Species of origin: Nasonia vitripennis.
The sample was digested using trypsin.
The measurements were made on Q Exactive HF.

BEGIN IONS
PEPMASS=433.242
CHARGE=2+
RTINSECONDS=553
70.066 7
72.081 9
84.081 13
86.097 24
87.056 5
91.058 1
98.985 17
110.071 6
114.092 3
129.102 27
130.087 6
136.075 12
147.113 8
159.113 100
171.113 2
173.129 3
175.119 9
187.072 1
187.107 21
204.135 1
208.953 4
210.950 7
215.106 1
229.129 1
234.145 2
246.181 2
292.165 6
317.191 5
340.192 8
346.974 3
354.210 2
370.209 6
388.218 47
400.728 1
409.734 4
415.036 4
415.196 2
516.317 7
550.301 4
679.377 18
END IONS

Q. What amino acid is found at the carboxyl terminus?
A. Lysine, K.

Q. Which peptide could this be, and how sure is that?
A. SVYKPGSK
Certainty: very high, 99%

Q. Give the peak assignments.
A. 147.113 = y1, 234.145 = y2, 388.218 = y4, 516.317 = y5, 679.377 = y6, 340.192 = y6^2, 187.107 = b2, 129.102 = y1-18, 130.087 = y1-17, 370.209 = y4-18, 159.113 = a2, 292.165 = int. YK, 70.066 = imm. P, 72.081 = imm. V, 84.081 = imm. K-17, 136.075 = imm. Y